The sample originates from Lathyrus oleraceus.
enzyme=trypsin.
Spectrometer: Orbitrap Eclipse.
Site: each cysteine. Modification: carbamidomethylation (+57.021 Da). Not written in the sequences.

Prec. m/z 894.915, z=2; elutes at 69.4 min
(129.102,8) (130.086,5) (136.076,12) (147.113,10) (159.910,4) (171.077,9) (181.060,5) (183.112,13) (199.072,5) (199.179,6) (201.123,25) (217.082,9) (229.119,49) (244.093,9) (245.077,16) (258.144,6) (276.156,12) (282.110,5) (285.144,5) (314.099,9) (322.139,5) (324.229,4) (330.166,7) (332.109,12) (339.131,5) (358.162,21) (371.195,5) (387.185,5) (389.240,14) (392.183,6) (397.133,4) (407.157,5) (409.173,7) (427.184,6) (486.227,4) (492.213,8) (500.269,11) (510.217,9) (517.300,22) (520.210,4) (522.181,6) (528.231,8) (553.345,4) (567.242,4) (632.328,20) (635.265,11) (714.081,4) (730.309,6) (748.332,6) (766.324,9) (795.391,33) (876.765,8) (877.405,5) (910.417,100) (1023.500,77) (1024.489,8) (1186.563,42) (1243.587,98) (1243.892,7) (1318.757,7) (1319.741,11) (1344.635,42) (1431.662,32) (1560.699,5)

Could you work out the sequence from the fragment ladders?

Neutral mass 1787.815 Da (precursor m/z 894.915, 2+).

y series read C-terminus first; origin at water plus a proton (19.018):
y1 147.113: +128.095 = K
y2 276.156: +129.043 = E
y3 389.240: +113.084 = L/I
y4 517.300: +128.060 = Q
y5 632.328: +115.028 = D
y6 795.391: +163.063 = Y
y7 910.417: +115.026 = D
y8 1023.500: +113.083 = L/I
y9 1186.563: +163.063 = Y
y10 1243.587: +57.024 = G
y11 1344.635: +101.048 = T
y12 1431.662: +87.027 = S
y13 1560.699: +129.037 = E
MH+ - last y ion: 228.12 = a gap that fits D + L/I, or E + V (order open)

b series, read from the N-terminus, starting from a proton (1.007):
b2 229.119: +228.112 = a gap that fits D + L/I, or E + V, or M + P (order open)
b3 358.162: +129.043 = E
b? 766.324: +408.162 = unidentified residues

Sequence with mass gaps: <gap 228.112>ESTGYLDYDQLEK. L is written for L/I.

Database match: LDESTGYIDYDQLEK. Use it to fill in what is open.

Gap 228.112 -> LD (228.111)
Its calculated mass is 1787.810 Da, and the precursor gives 1787.815.

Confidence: high, 99%
Fragment ions:
129.102: y1-H2O
130.086: y1-NH3
136.076: immonium Y
147.113: y1
199.072: internal ES-H2O
201.123: a2
217.082: internal ES
229.119: b2
244.093: internal DQ
245.077: internal DE
258.144: y2-H2O
276.156: y2
314.099: internal DES-H2O
322.139: internal TGY
330.166: a3
332.109: internal DES
358.162: b3
371.195: internal QLE
389.240: y3
392.183: internal YID
407.157: internal YDQ
409.173: internal STGY
427.184: b4-H2O
500.269: y4-NH3
517.300: y4
522.181: internal DYDQ
528.231: b5-H2O
632.328: y5
766.324: b7
795.391: y6
910.417: y7
1023.500: y8
1186.563: y9
1243.587: y10
1344.635: y11
1431.662: y12
1560.699: y13